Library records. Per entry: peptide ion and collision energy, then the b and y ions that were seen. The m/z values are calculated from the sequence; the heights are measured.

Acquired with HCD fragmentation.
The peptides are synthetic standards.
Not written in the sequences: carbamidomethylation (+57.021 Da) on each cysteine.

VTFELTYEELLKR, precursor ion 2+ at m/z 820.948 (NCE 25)
175.119	17	y1
201.123	18	b2
303.214	11	y2
348.192	6	b3
416.298	7	y3
477.234	25	b4
526.293	5	y8^2+
529.382	8	y4
582.835	15	y9^2+
590.318	11	b5
647.356	18	y10^2+
658.425	14	y5
691.366	7	b6
720.890	91	y11^2+
771.414	41	y12^2+
787.467	33	y6
854.429	2	b7
950.531	59	y7
983.472	2	b8
1051.578	100	y8
1112.515	5	b9
1164.662	50	y9
1293.705	26	y10
1338.683	2	b11
1440.773	24	y11
1541.821	2	y12

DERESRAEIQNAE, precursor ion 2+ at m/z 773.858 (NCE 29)
607.792	1	b10^2+
651.823	4	y11^2+
664.813	2	b11^2+
700.332	2	b12^2+
716.345	30	y12^2+
774.363	100	y7

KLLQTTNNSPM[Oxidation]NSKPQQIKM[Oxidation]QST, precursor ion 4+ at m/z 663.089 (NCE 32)
120.066	10	y1
207.098	6	y2
242.186	11	b2
335.156	4	y3
355.270	20	b3
400.237	1	b7^2+
457.259	23	b8^2+
482.192	10	y4
483.329	13	b4
500.775	39	b9^2+
538.774	8	y9^2+
550.604	100	y14^3+
579.615	9	y15^3+
584.377	10	b5
602.821	5	y10^2+
610.286	18	y5
622.819	2	b11^2+
646.337	8	y11^2+
685.424	8	b6
703.359	17	y12^2+
723.371	10	y6
776.877	16	y13^2+
799.467	24	b7
825.403	91	y14^2+
851.429	3	y7
868.919	5	y15^2+
913.510	24	b8
925.940	2	y16^2+
1000.542	14	b9
1076.541	14	y9
1204.635	1	y10

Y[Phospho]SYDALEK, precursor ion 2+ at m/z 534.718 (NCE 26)
147.113	21	y1
276.155	24	y2
331.069	22	b2
369.687	4	y6^2+
389.239	19	y3
413.203	2	y7^2+
460.277	27	y4
494.132	2	b3
575.304	61	y5
609.159	7	b4
680.196	5	b5
738.367	100	y6
793.280	4	b6
825.399	53	y7
922.323	2	b7

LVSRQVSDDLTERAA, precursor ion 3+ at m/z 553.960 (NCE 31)
213.160	16	b2
292.679	5	b5^2+
342.214	2	b6^2+
500.757	3	b9^2+
547.283	23	y5
584.352	10	b5
660.367	13	y6
680.844	3	y12^2+
683.420	8	b6
724.360	100	y13^2+
770.452	3	b7
773.895	24	y14^2+
775.394	13	y7
885.479	3	b8
890.421	13	y8
977.453	10	y9
1000.506	8	b9

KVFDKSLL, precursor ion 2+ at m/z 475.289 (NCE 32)
132.102	32	y1
228.171	24	b2
245.186	20	y2
353.200	4	b6^2+
375.239	12	b3
409.742	16	b7^2+
460.313	32	y4
490.266	40	b4
575.340	32	y5
618.361	24	b5
705.393	28	b6
722.408	100	y6
818.477	8	b7
821.477	32	y7

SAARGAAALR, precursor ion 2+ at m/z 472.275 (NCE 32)
159.076	27	b2
175.119	100	y1
230.114	4	b3
288.203	5	y2
386.215	14	b4
430.277	7	y4
514.273	5	b6
558.336	52	y6
585.310	14	b7
656.347	71	b8
769.432	46	b9

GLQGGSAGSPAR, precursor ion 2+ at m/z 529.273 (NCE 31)
171.113	15	b2
175.119	12	y1
299.171	9	b3
343.209	12	y3
356.193	5	b4
430.241	9	y4
444.220	15	y10^2+
487.262	35	y5
500.762	3	y11^2+
558.299	20	y6
571.283	3	b7
645.331	14	y7
702.353	21	y8
759.374	100	y9
887.433	15	y10

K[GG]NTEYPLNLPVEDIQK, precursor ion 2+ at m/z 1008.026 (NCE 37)
147.113	6	y1
275.171	13	y2
357.188	19	b2
388.255	18	y3
458.236	12	b3
503.282	17	y4
587.278	9	b4
632.325	23	y5
731.393	5	y6
750.342	12	b5
828.446	100	y7
941.530	19	y8
960.479	6	b7
1055.573	13	y9
1074.521	5	b8
1265.710	34	y11

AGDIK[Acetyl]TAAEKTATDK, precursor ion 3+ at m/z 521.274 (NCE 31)
129.066	18	b2
147.113	19	y1
244.093	26	b3
262.140	7	y2
363.187	3	y3
432.227	8	y8^2+
434.225	7	y4
467.746	11	y9^2+
518.269	33	y10^2+
535.272	19	y5
603.322	100	y11^2+
650.841	4	b13^2+
659.864	36	y12^2+
663.367	8	y6
699.367	3	b7
708.354	8	b14^2+
717.378	31	y13^2+
745.888	43	y14^2+
792.410	8	y7
863.447	17	y8
934.484	23	y9
1035.532	24	y10
1205.637	3	y11

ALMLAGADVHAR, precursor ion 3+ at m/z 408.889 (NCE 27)
175.119	9	y1
185.128	60	b2
192.111	3	y3^2+
241.645	10	y4^2+
246.156	14	y2
299.159	8	y5^2+
316.169	18	b3
334.677	19	y6^2+
363.188	50	y7^2+
383.215	30	y3
398.707	72	y8^2+
429.253	2	b4
455.249	24	y9^2+
482.283	29	y4
520.769	4	y10^2+
597.310	34	y5
668.347	29	y6
725.369	80	y7
796.406	100	y8
909.490	11	y9

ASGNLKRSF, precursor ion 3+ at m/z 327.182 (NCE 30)
159.076	7	b2
166.086	8	y1
253.118	7	y2
269.161	4	y4^2+
325.703	18	y5^2+
382.724	20	y6^2+
409.219	36	y3
411.235	47	y7^2+
454.751	56	y8^2+
537.314	100	y4
650.398	68	y5
764.441	21	y6
821.463	6	y7

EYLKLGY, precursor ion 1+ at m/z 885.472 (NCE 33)
182.081	4	y1
239.103	2	y2
293.113	100	b2
352.187	3	y3
406.197	26	b3
480.282	42	y4
534.292	10	b4
593.366	10	y5
647.376	55	b5
704.398	18	b6
756.429	2	y6

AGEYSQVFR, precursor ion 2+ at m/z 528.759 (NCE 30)
129.066	31	b2
175.119	13	y1
258.108	38	b3
275.161	1	y4^2+
318.677	3	y5^2+
322.187	28	y2
400.208	7	y6^2+
421.172	3	b4
421.256	25	y3
508.204	2	b5
549.314	27	y4
636.346	100	y5
799.410	88	y6
928.452	14	y7
985.474	15	y8